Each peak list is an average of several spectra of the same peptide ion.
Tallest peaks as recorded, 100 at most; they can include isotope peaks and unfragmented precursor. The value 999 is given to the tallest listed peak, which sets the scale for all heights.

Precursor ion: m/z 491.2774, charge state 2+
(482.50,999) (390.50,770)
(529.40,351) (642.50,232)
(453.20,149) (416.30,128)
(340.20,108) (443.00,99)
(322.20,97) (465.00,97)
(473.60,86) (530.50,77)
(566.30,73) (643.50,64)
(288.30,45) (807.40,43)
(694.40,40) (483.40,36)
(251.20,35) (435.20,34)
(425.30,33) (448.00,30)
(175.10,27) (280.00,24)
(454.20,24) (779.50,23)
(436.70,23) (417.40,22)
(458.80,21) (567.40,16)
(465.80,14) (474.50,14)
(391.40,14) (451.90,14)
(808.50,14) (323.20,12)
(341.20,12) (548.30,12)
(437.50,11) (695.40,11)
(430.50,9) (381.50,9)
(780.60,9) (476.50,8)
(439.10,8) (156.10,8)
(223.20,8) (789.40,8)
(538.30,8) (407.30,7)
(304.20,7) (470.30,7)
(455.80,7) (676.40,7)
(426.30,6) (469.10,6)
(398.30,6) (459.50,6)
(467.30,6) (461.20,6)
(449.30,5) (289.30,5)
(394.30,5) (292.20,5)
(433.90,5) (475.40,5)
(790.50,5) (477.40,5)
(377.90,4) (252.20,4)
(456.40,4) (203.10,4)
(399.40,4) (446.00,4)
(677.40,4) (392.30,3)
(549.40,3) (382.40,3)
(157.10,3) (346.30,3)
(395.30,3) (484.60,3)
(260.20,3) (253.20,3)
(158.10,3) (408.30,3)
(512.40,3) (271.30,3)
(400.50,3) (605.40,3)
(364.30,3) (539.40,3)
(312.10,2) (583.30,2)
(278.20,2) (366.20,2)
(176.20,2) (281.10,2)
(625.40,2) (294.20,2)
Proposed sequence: SDHLLQIR - very strong
Modified residues: none
Chemical formula: C42H72N14O13
Share of listed intensity explained: 80%
Bonds covered: 7 of 7
Order not fixed by the main ion series: none
Identified fragments: y2+ at 288.30, y3+ at 416.30, y4+ at 529.40, y5+ at 642.50, y6++ at 390.50, y7++ at 448.00, b3+ at 340.20, b4+ at 453.20, b5+ at 566.30, b6+ at 694.40, b7+ at 807.40, b3-H2O+ at 322.20, b4-H2O+ at 435.20, a4+ at 425.30, precursor-H2O++ at 482.50, y3+ 13C at 417.40, b4+ 13C at 454.20, y4+ 13C at 530.50, b5+ 13C at 567.40, y5+ 13C at 643.50, b6+ 13C at 695.40, b7+ 13C at 808.50

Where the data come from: Source organism: Gallus gallus. Fragmentation: CID. Fragment tolerance: 0.5 m/z.